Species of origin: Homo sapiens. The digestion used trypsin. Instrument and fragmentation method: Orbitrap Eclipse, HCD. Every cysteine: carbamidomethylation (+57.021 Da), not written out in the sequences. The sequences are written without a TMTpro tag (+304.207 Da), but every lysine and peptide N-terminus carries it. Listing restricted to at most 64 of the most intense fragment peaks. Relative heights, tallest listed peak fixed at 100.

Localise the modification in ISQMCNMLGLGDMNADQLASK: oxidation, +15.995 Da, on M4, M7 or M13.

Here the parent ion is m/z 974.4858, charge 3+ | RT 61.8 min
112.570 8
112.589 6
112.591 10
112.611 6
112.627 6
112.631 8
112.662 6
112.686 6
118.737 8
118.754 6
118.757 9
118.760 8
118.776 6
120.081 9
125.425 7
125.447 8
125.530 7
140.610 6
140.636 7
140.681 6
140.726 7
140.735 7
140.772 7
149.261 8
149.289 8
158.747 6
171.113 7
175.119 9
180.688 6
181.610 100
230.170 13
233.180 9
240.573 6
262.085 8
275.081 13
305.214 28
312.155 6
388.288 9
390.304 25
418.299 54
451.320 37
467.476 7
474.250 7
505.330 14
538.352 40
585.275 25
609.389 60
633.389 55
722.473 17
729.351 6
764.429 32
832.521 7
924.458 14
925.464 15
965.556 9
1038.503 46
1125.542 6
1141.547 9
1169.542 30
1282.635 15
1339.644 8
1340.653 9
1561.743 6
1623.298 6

The signal assigned to b7+ at 1169.542, b8+ at 1282.635 and b9+ at 1339.644 is compatible with M13 and not with M7. Looking at b4+ at 764.429, b6+ at 1038.503 and b7+ at 1169.542, the match is with M13, not with M4. ISQMCNMLGLGDM[Oxidation]NADQLASK, with M13 as the site.

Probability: 0.99
Assigned peaks: int. LG 171.113 | int. M[Oxidation]N 262.085 | int. CN 275.081 | intact tag 305.214 | a1+ 390.304 | b1+ 418.299 | y1+ 451.320 | b2+ 505.330 | y2+ 538.352 | y3+ 609.389 | b3+ 633.389 | y4+ 722.473 | b4+ 764.429 | y5-H2O+ 832.521 | b5+ 924.458 | b5+ iso1 925.464 | y6+ 965.556 | b6+ 1038.503 | a7+ 1141.547 | b7+ 1169.542 | b8+ 1282.635 | b9+ 1339.644 | b9+ iso1 1340.653